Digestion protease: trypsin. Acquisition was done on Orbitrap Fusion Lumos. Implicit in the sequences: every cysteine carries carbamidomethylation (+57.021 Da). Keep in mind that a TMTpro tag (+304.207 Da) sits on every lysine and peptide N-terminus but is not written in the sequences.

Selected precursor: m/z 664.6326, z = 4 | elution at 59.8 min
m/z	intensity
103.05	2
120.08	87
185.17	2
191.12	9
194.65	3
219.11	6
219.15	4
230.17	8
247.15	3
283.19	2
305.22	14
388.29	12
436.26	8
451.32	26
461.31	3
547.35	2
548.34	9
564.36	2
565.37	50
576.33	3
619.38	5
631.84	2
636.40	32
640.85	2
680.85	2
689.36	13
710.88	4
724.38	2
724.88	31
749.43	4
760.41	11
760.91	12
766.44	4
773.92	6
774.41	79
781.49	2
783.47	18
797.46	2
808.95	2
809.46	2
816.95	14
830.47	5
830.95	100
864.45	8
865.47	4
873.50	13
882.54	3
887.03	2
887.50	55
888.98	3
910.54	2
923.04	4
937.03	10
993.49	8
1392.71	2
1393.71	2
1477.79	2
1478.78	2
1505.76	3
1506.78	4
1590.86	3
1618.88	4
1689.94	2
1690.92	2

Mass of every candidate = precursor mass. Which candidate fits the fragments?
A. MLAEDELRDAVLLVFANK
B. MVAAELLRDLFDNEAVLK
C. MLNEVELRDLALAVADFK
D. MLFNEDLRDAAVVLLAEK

Option: A; peptide: MLAEDELRDAVLLVFANK. The b and y ions that match come to 17 for A, 2 for B, 2 for C and 2 for D.

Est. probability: 99%
Labelled peaks:
Imm-F 120.08
int(FA-CO) 191.12
int(FA) 219.11
int(VF-CO) 219.15
int(VF) 247.15
y2++ 283.19
tag ion 305.22
b1+ 436.26
y1+ 451.32
y2-H2O+ 547.35
y2-NH3+ 548.34
y2+ 565.37
y3-NH3+ 619.38
b8++ 631.84
y3+ 636.40
b9-NH3++ 680.85
b9++ 689.36
b10++ 724.88
b4+ 749.43
b11++ 774.41
y4+ 783.47
b12++ 830.95
b5+ 864.45
y5+ 882.54
b13++ 887.50
b14++ 937.03
b6+ 993.49